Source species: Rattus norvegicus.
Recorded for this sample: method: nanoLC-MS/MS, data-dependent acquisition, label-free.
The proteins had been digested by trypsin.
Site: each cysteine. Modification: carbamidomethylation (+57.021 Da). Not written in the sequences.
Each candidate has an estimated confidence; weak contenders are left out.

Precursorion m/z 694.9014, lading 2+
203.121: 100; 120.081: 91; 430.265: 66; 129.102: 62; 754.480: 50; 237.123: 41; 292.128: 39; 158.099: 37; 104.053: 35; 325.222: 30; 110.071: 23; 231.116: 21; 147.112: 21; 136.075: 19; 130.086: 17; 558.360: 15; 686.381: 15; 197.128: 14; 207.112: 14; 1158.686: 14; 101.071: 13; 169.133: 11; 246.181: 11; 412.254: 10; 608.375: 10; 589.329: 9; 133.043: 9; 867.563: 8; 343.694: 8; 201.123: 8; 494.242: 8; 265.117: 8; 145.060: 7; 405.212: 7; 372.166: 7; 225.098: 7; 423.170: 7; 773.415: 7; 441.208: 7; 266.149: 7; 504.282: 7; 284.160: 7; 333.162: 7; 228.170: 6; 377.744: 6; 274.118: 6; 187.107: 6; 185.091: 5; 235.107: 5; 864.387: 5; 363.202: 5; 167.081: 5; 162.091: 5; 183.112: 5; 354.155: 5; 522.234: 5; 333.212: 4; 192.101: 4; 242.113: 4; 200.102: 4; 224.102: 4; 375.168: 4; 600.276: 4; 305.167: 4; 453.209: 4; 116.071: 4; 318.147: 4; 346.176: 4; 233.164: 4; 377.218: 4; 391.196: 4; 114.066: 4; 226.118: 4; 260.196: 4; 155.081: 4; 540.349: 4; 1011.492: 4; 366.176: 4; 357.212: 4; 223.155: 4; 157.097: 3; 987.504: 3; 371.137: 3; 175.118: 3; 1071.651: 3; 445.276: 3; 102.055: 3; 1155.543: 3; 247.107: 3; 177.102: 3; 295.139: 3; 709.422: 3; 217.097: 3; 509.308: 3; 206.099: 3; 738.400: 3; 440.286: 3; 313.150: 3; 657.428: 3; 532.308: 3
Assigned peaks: imm M (104.053); imm F (120.081); y1-H2O (129.102); y1-NH3 (130.086); internal-SG (145.060); y1 (147.112); internal-PS-CO (157.097); internal-PS-H2O (167.081); internal-PV-CO (169.133); internal-PS (185.091); internal-VS (187.107); internal-PV (197.128); a2 (203.121); y2-H2O (228.170); b2 (231.116); y2 (246.181); internal-PSV-H2O (266.149); internal-SGF-H2O (274.118); internal-PSV (284.160); internal-SGF (292.128); b3 (318.147); internal-PVK (325.222); y3 (333.212); b4 (375.168); y7²⁺ (377.744); internal-VSGF (391.196); internal-SGFI (405.212); y4-H2O (412.254); y4 (430.265); a5 (494.242); internal-PVKPS (509.308); b5 (522.234); y5-H2O (540.349); y5 (558.360); internal-PVKPSV (608.375); y6 (657.428); p-NH3²⁺ (686.381); y7 (754.480); y8 (867.563); y10 (1071.651); y11 (1158.686)
Suggested sequence: MVSGFIPVKPSVK
Estimated confidence: near certain
Modified residues: none
Theoretical neutral mass: 1387.7897 Da
Error: -1.1 ppm
Neutral mass: 1387.788 Da